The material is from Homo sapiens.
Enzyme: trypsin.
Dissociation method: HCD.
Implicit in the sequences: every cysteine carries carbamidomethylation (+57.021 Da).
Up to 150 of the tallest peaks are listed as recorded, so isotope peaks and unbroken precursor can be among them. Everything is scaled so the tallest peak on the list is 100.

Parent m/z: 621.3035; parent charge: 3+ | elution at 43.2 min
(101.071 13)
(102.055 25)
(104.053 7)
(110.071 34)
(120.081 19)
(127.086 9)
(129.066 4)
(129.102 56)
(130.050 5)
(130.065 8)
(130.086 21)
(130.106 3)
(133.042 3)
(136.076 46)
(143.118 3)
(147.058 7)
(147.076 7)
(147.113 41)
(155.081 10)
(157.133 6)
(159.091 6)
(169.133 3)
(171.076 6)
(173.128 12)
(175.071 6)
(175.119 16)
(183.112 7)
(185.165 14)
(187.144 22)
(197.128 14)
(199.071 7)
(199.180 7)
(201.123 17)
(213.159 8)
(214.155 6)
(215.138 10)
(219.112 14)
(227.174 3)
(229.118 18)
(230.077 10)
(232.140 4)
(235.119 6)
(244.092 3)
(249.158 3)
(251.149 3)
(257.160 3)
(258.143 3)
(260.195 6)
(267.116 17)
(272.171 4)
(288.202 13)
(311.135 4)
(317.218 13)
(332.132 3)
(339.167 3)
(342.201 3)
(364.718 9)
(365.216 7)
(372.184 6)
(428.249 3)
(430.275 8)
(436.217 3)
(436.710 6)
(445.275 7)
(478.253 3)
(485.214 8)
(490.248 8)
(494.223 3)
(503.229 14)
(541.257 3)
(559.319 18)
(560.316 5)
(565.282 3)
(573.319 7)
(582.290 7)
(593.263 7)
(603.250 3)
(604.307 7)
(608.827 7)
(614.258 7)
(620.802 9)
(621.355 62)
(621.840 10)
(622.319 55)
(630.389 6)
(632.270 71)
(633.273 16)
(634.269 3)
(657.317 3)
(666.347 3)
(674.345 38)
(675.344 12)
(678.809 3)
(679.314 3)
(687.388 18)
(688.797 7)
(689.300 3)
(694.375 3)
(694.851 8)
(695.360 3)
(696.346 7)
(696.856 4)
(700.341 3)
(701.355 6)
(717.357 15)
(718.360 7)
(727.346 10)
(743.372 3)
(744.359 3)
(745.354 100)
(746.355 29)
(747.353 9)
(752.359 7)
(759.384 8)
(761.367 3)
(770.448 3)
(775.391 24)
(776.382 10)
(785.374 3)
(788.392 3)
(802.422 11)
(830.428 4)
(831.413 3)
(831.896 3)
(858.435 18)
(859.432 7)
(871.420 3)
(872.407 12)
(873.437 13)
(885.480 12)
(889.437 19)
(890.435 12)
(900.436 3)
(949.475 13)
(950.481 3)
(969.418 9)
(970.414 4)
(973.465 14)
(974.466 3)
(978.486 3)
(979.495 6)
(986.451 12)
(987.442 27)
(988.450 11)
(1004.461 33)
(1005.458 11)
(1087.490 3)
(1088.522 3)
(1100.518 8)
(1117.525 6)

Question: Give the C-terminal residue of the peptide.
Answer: K (lysine).

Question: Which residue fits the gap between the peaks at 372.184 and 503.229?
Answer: The separation is 131.045, consistent with methionine (M) at residue mass 131.040.

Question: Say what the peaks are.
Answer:
101.071 → immonium Q
102.055 → immonium E
104.053 → immonium M
129.102 → y1-H2O
130.086 → y1-NH3
147.113 → y1
199.180 → IL-CO internal
201.123 → LN[Deamidated]-CO internal
227.174 → IL internal
229.118 → LN[Deamidated] internal
230.077 → N[Deamidated]N internal
244.092 → GGE internal
260.195 → y2
317.218 → y3
342.201 → ILN[Deamidated] internal
372.184 → b4
428.249 → y4-NH3
436.217 → y8-H2O²⁺
436.710 → y8-NH3²⁺
445.275 → y4
485.214 → b5-H2O
494.223 → y9-NH3²⁺
503.229 → b5
559.319 → y5
614.258 → b6-H2O
632.270 → b6
633.273 → b6 iso1
657.317 → y6-NH3
674.345 → y6
675.344 → y6 iso1
717.357 → a7
718.360 → a7 iso1
727.346 → b7-H2O
745.354 → b7
746.355 → b7 iso1
747.353 → b7 iso2
775.391 → y7
858.435 → b8
859.432 → b8 iso1
871.420 → y8-H2O
872.407 → y8-NH3
889.437 → y8
890.435 → y8 iso1
973.465 → b9
974.466 → b9 iso1
986.451 → y9-H2O
987.442 → y9-NH3
988.450 → y9-NH3 iso1
1004.461 → y9
1005.458 → y9 iso1
1100.518 → y10-NH3

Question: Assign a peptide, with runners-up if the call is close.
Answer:
1. KGGEMEILN[Deamidated]NTDNQGIK	99%

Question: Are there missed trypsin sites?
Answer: Cleavage was missed after K1, for a total of 1.

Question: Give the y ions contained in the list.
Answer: y1, y2, y3, y4, y5, y6, y7, y8 and y9.